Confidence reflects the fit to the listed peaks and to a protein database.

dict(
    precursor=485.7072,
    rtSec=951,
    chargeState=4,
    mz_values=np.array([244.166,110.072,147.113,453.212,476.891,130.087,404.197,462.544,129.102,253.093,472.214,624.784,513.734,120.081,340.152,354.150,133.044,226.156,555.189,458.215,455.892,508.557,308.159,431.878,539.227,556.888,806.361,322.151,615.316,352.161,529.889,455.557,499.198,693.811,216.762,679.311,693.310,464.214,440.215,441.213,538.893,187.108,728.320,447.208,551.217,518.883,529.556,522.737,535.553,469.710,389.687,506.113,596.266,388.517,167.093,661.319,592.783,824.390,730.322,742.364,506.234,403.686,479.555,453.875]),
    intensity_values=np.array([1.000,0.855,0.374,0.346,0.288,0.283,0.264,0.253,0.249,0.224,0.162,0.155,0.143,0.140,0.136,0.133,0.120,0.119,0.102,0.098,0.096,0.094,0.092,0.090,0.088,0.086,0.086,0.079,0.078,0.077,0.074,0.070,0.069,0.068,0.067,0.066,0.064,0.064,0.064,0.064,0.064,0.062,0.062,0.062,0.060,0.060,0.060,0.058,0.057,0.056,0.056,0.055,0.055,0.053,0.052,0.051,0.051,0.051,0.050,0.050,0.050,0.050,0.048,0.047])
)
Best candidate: HDVM(ox)AHVHTFGHC(triox)C(cam)PK, likely or HDVMAH(ox)VHTFGHC(triox)C(cam)PK, long shot
Species: Homo sapiens
Peak annotations for the first candidate:
110.07 Imm-H
120.08 Imm-F
129.10 y1-H2O+
130.09 y1-NH3+
133.04 Imm-C(cam)
147.11 y1+
226.16 y2-H2O+
244.17 y2+
253.09 b2+
352.16 b3+
354.15 b6++
403.69 b7++
404.20 y3+
462.54 b12+++
469.71 p-CH4SO++++
472.21 b8++
499.20 b4+
506.11 internal GHC(triox)C(cam)
506.23 b5-CH4SO+
513.73 b9-H2O++
522.74 b9++
555.19 y4+
596.27 b10++
624.78 b11++
693.31 b12++
693.81 b12++ isotope
742.36 b7-CH4SO+
806.36 b7+

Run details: Species: Homo sapiens. The digest was prepared with trypsin. Instrument: Q Exactive, HCD.